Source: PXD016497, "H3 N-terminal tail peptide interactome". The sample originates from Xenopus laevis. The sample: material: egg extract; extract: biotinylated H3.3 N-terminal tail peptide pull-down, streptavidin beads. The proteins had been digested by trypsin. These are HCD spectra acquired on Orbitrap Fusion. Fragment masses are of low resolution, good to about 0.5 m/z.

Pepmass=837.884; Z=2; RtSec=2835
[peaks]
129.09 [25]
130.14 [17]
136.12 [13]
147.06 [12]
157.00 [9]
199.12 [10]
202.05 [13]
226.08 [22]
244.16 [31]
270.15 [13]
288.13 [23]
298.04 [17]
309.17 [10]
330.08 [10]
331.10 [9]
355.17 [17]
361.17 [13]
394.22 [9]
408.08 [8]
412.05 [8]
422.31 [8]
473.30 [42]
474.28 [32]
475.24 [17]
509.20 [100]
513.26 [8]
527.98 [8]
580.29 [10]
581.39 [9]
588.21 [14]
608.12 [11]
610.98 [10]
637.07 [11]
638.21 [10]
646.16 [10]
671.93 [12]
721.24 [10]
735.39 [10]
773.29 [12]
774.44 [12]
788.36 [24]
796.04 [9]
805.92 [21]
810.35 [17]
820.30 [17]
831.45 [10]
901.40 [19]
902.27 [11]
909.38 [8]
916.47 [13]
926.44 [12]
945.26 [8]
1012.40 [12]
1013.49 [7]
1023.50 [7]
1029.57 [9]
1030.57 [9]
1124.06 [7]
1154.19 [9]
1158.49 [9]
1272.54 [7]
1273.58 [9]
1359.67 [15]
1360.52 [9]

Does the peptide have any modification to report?
No, there is none to report.

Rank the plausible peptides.
EWSNEQLNSDDLPK - confident, 99%

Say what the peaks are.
[(129.09, "y1-H2O"), (147.06, "y1"), (226.08, "y2-H2O"), (244.16, "y2"), (288.13, "a2"), (298.04, "b2-H2O"), (637.07, "y11++"), (646.16, "b5"), (773.29, "y13++"), (774.44, "b6"), (788.36, "y7"), (901.40, "y8"), (902.27, "y8 isotope"), (1012.40, "y9-NH3"), (1013.49, "y9-NH3 isotope"), (1029.57, "y9"), (1158.49, "y10"), (1272.54, "y11"), (1359.67, "y12"), (1360.52, "y12 isotope")]